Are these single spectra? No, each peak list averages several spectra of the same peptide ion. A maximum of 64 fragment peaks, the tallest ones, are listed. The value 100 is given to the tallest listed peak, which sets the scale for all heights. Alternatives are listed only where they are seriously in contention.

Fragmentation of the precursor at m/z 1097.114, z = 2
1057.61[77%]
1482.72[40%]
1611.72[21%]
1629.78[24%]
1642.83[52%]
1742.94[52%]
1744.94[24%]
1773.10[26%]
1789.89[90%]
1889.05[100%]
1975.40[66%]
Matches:
1. (itraq8)-VFTVGSGALGC(cam)EFLK(itraq8) - 0.90
Mods: an iTRAQ 8-plex tag on the N-terminus, carbamidomethylation on C11 and an iTRAQ 8-plex tag on K15
Chemical formula: C86[13C]14H161N23[15N]2O27S
Monoisotopic mass: 2192.2125 Da
Explained intensity: 62%
Bonds covered: 6 of 14
Order taken from the database: T3-L9, G10-E12
Ions assigned:
y6 1057.61
y13 1642.83
y14 1789.89
b12 1482.72
b13 1629.78
b14 1742.94
b13-18 1611.72

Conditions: The biological source of the sample is Arabidopsis thaliana. The peptide ions were fragmented by CID. Fragment tolerance: 0.5 m/z.